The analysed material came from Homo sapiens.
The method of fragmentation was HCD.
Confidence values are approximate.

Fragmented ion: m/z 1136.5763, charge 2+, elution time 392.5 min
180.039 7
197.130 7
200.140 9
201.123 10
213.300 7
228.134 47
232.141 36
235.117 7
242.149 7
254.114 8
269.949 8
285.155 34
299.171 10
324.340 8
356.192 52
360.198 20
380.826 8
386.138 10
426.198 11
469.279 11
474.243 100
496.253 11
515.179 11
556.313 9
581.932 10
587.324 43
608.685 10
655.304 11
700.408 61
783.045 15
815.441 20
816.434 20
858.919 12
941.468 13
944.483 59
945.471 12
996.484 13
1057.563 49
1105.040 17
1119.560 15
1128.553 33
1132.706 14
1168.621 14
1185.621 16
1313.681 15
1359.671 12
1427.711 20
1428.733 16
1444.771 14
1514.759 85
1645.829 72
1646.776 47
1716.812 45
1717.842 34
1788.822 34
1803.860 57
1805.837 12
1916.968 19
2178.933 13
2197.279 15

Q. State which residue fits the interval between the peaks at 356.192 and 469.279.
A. A residue mass of 113.084, that of leucine or isoleucine (L/I), matches the observed gap of 113.087.

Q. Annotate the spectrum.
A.
232.141: y2
360.198: y3
474.243: y4
587.324: y5
700.408: y6
815.441: y7
944.483: y8
1057.563: y9
1185.621: y10
1313.681: y11
1427.711: y12
1514.759: y13
1716.812: y15
858.919: y15(2+)
1803.860: y16
1916.968: y17
228.134: b2
285.155: b3
356.192: b4
469.279: b5
556.313: b6
200.140: a2
201.123: LS internal
242.149: QL internal

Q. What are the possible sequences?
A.
1. NLGALSAMSNQQLEDLINQGR - 99%

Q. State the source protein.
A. Transcriptional regulator ATRX (ATRX, P46100), residues 2312 to 2332.

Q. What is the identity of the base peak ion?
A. That peak, m/z 474.243, is y4: the last 4 residues (NQGR), charge 1+.

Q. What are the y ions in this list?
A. y2, y3, y4, y5, y6, y7, y8, y9, y10, y11, y12, y13, y15, y16 and y17.

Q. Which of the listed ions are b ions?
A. b2, b3, b4, b5 and b6.